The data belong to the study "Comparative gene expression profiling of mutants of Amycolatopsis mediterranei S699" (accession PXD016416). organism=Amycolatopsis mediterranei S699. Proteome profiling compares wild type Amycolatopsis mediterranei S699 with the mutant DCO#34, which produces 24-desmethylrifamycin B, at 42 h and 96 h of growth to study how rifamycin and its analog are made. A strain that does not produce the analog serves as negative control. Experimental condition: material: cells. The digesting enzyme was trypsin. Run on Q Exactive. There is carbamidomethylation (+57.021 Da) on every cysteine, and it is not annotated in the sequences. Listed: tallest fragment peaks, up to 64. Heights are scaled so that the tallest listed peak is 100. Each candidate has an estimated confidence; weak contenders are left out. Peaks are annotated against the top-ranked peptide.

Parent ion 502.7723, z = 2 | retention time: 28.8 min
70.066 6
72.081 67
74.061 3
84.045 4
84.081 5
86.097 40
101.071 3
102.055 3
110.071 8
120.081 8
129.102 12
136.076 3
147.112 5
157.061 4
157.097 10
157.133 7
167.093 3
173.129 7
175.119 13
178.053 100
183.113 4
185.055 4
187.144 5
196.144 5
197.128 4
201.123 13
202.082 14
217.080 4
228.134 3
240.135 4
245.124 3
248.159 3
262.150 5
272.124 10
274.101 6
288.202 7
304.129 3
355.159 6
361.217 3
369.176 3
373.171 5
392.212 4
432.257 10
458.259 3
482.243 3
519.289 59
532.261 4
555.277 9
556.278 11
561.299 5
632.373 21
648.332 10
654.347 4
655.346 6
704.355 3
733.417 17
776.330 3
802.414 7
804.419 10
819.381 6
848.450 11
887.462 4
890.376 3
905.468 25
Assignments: 175.119 -> y1 +R | 262.150 -> y2 +S | 361.217 -> y3 +V | 432.257 -> y4 +A | 519.289 -> y5 +S | 632.373 -> y6 +I | 733.417 -> y7 +T | 848.450 -> y8 +D | 905.468 -> y9 +G | 157.097 -> b2 +VG | 272.124 -> b3 +D | 373.171 -> b4 +T | 245.124 -> y2-NH3 | 887.462 -> y9-H2O | 355.159 -> b4-H2O | 555.277 -> b6-H2O | 129.102 -> a2 | 173.129 -> internal-IS-CO | 183.113 -> internal-IS-H2O | 201.123 -> internal-IS | 217.080 -> internal-DT | 274.101 -> internal-GDT | 72.081 -> V immonium | 74.061 -> T immonium | 86.097 -> L/I immonium
Possible peptides: {"VGDTISAVSR": 0.99}
Modified residues: none
Formula: C41H73N13O16
Error: +0.2 ppm
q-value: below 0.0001
Protein's organism: Amycolatopsis mediterranei
Neutral mass: 1003.530 Da
Order taken from the database: none